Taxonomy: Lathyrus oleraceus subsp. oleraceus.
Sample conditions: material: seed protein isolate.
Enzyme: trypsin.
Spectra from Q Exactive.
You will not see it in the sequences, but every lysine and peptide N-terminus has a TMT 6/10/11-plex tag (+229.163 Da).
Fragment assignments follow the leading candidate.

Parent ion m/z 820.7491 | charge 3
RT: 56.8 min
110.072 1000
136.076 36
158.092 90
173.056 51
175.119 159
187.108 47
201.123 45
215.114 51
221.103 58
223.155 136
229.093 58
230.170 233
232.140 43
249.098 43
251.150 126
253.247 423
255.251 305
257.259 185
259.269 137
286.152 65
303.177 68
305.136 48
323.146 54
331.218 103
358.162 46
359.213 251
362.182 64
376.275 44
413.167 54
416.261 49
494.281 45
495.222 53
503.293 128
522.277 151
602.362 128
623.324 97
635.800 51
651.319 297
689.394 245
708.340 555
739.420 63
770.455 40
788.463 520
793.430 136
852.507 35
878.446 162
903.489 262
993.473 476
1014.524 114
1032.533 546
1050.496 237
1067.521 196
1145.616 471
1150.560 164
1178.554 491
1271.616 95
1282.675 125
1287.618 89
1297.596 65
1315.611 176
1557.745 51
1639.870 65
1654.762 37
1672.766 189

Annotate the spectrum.
175.119 = y1, 232.140 = y2, 303.177 = y3, 416.261 = y4, 503.293 = y5, 602.362 = y6, 689.394 = y7, 788.463 = y8, 903.489 = y9, 1032.533 = y10, 1145.616 = y11, 1282.675 = y12, 359.213 = b1, 522.277 = b2, 651.319 = b3, 708.340 = b4, 878.446 = b6, 993.473 = b7, 1050.496 = b8, 1178.554 = b9, 1315.611 = b10, 1557.745 = b12, 1672.766 = b13, 158.092 = y1-NH3, 215.114 = y2-NH3, 286.152 = y3-NH3, 770.455 = y8-H2O, 1014.524 = y10-H2O, 1297.596 = b10-H2O, 1654.762 = b13-H2O, 331.218 = a1, 494.281 = a2, 623.324 = a3, 1150.560 = a9, 1287.618 = a10, 173.056 = int(GD), 187.108 = int(VS), 201.123 = int(SL), 223.155 = int(HL-CO), 251.150 = int(HL), 323.146 = int(GQH), 358.162 = int(LED), 495.222 = int(HLED), 110.072 = immonium H, 136.076 = immonium Y, 230.170 = cleaved tag

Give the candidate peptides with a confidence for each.
EYEGLGDGQHLEDVSVSLAGR (very high)

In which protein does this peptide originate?
Lysine--tRNA ligase (KIW84_014071, A0A9D5GYN3, Pisum sativum), residues 104 to 124.

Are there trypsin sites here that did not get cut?
Zero missed sites.

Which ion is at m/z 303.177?
The peak at m/z 303.177 is assigned to y3, which represents the last 3 residues (AGR), charge 1+.